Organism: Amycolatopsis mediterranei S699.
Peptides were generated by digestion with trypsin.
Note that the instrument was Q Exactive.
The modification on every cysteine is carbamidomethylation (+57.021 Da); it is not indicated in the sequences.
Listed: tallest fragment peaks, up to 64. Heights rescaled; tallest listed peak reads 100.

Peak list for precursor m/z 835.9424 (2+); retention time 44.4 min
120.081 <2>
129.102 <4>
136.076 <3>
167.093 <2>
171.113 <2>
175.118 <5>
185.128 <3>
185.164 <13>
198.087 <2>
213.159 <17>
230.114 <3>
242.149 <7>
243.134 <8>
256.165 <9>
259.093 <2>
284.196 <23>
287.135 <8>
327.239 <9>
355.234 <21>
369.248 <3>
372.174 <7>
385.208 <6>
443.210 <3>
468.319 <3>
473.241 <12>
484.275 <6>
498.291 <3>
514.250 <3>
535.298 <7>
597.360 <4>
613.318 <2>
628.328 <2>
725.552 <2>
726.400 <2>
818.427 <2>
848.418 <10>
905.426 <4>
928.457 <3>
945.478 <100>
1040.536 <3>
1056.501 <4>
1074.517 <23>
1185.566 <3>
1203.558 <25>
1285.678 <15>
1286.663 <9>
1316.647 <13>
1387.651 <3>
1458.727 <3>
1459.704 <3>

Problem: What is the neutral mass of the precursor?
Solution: Neutral mass: 1669.870 Da; formula: (m/z − 1.00728) × 2.

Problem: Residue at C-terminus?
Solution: R, that is, arginine.

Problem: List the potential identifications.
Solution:
  LVAALEEPPSENFVR (confidence 99%)

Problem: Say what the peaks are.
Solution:
mz,ion
945.48,y(8)
1203.56,y(10)
1074.52,y(9)
284.20,b(3)
355.23,b(4)
213.16,b(2)
1316.65,y(11)
185.16,a(2)
473.24,y(8)(2+)
848.42,y(7)
327.24,a(4)
256.17,internal AAL
243.13,internal LE
242.15,internal VAA
535.30,y(4)
372.17,internal LEE
385.21,internal AALE
175.12,y(1)
1056.50,y(9)-H2O
597.36,b(6)
1458.73,y(13)
185.13,internal AL
468.32,b(5)
443.21,internal ALEE
928.46,y(8)-NH3
120.08,imm. F
726.40,b(7)
171.11,internal VA
259.09,internal EE

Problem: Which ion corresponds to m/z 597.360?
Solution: The identity of the m/z 597.360 peak is b(6): the first 6 residues (LVAALE), charge 1+.